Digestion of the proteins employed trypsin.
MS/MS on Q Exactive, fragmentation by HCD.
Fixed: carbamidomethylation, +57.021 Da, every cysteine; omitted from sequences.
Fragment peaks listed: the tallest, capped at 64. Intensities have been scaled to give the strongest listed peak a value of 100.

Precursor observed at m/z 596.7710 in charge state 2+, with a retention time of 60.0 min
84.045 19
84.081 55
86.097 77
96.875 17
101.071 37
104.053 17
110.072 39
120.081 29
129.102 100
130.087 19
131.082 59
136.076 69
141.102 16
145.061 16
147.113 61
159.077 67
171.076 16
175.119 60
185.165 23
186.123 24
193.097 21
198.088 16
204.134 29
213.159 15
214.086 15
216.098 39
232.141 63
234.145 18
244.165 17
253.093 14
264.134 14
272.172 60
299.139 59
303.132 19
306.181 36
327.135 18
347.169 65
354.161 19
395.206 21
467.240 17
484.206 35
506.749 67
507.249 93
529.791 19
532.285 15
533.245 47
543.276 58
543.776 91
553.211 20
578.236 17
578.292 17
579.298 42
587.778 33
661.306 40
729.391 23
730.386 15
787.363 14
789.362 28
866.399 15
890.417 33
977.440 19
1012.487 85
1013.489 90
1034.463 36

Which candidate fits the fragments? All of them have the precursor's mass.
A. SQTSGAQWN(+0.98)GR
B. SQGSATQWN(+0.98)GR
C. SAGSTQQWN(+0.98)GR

Final answer: C, SAGSTQQWN(+0.98)GR.

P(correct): 99%
Labelled peaks: y1 175.119, y2 232.141, y3 347.169, y4 533.245, y5 661.306, y6 789.362, y7 890.417, y8 977.440, y9 1034.463, b2 159.077, b3 216.098, b4 303.132, b3-H2O 198.088, a2 131.082, imm. Q-NH3 84.045, imm. Q 101.071